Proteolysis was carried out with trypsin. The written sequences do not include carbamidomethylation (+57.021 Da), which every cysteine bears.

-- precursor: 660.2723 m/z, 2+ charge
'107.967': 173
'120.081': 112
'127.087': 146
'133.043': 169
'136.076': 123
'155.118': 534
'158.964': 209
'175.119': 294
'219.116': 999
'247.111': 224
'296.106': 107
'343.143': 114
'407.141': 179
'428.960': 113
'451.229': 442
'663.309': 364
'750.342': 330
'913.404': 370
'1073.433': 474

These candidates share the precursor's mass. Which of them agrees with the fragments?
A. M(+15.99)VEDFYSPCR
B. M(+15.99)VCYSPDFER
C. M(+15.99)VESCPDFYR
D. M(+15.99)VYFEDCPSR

Answer: B
Matched b and y ions: 3 for A, 8 for B, 3 for C and 3 for D.

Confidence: 99%
What each peak is:
120.081 imm(F)
133.043 imm(C(cam))
136.076 imm(Y)
175.119 y1+
219.116 a2+
247.111 b2+
343.143 b3-CH4SO+
407.141 b3+
451.229 y3+
663.309 y5+
750.342 y6+
913.404 y7+
1073.433 y8+